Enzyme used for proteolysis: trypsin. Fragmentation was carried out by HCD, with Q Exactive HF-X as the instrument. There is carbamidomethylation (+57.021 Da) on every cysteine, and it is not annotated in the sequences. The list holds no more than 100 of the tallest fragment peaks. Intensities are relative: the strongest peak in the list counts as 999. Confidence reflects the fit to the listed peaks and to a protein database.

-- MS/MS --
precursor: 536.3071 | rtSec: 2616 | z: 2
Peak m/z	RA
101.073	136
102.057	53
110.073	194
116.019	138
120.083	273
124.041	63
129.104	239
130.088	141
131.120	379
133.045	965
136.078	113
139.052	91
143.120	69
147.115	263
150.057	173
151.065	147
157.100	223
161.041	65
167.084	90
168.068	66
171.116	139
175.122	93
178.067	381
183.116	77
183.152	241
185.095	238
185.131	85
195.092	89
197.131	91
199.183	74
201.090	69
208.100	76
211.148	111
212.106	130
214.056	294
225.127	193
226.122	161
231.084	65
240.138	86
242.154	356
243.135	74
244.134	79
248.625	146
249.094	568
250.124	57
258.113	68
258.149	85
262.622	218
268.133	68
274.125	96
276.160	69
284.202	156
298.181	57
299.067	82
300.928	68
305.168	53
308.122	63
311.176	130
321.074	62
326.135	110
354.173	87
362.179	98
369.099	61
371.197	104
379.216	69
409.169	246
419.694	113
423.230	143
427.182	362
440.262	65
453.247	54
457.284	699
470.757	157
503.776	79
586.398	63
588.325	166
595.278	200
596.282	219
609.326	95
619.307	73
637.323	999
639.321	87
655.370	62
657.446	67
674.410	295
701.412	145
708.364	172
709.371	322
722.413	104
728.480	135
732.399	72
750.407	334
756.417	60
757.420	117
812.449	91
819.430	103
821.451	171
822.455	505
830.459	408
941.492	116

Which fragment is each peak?
147.115 y1, 457.284 y4, 588.325 y5, 701.412 y6, 830.459 y7, 242.154 b2, 371.197 b3, 129.104 y1-H2O, 130.088 y1-NH3, 812.449 y7-H2O, 941.492 y8-NH3, 470.757 y8-H2O^2, 225.127 b2-NH3, 354.173 b3-NH3, 101.073 Q immonium, 102.057 E immonium

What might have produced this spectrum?
LQELMPNVK 0.99
Likely interfering peptide: TM[Oxidation]IIGDFEK [z=2] - 249.094 b2, 276.160 y2, 362.179 b3, 423.230 y3, 595.278 y5, 708.364 y6, 821.451 y7